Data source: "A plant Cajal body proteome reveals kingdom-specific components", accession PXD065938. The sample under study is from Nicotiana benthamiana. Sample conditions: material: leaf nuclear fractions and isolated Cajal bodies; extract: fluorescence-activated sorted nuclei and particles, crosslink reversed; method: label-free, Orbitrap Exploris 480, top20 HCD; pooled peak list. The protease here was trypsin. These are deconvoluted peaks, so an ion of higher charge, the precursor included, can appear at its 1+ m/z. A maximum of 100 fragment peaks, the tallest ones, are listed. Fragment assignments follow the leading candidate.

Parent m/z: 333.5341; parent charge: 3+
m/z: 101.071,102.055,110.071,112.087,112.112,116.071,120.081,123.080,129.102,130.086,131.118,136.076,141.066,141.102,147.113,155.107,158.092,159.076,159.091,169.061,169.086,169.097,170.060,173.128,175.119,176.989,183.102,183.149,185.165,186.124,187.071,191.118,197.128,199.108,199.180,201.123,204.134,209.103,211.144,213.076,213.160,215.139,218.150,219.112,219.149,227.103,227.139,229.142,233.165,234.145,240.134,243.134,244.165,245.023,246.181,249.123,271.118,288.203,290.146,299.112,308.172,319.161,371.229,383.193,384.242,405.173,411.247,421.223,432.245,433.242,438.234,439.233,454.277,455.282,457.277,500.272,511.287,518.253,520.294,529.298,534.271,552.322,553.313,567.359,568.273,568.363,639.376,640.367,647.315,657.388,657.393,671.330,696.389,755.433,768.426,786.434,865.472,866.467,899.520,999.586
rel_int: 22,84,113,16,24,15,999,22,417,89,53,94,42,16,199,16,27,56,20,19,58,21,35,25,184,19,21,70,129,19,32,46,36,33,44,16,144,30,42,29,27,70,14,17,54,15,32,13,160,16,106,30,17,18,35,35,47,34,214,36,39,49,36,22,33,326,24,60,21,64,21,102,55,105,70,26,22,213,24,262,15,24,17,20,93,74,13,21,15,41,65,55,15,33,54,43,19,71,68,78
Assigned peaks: y1 (147.113); y2 (204.134); y3 (319.161); y4 (432.245); y5 (529.298); y6 (657.393); y7 (786.434); y8 (899.520); b2 (213.160); y1-H2O (129.102); y1-NH3 (130.086); y2-H2O (186.124); y5-H2O (511.287); y6-NH3 (640.367); y7-H2O (768.426); b4-NH3++ (227.139); a2 (185.165); Imm-E (102.055)
Peptide matches:
  VLEKPLDGK (99%)
Elemental formula: C45H79N11O14
Precursor mass error: -0.3 ppm
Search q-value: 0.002
Order not fixed by the main ion series: none